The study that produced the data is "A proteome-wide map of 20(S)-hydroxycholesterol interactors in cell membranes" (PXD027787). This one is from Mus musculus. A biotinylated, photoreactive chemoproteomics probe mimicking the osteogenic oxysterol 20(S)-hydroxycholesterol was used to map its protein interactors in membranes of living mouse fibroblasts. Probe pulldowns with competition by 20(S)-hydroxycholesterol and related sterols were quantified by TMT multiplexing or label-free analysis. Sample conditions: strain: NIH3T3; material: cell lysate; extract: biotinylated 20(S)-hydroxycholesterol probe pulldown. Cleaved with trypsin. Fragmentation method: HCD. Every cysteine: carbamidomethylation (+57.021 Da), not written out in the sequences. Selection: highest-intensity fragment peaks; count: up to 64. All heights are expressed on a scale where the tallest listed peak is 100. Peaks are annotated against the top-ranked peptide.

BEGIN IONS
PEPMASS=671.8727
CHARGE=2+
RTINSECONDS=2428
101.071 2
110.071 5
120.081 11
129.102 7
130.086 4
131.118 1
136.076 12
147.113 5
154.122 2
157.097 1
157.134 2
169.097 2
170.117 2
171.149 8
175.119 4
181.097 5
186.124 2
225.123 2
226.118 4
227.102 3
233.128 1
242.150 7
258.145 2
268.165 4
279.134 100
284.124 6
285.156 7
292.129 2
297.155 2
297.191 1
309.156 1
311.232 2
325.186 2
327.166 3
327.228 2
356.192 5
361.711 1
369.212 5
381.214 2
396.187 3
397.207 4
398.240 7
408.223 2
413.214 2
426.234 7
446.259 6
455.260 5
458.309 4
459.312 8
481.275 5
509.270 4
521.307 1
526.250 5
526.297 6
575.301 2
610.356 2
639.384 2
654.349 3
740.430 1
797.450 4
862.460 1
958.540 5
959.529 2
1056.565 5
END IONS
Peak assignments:
279.134  y2
242.150  b2
356.192  b3
455.260  b4
526.297  b5
639.384  b6
740.430  b7
797.450  b8
225.123  b2-NH3
509.270  b5-NH3
169.097  internal PA
226.118  internal GPA
268.165  internal PAV
285.156  internal NVA
325.186  internal GPAV
327.166  internal TGPA
369.212  internal ITGP
398.240  internal NVAI
413.214  internal QNVA
101.071  imm Q
136.076  imm Y
Putative IDs: {"LQNVAITGPAVPY": "99%"}
Elemental formula: C62H99N15O18 | Protein: E3 ubiquitin-protein ligase NEDD4 (Nedd4, P46935) | Protein positions: 493-505 | Protein's organism: Mus musculus | Peptide ends: one end was not made by the enzyme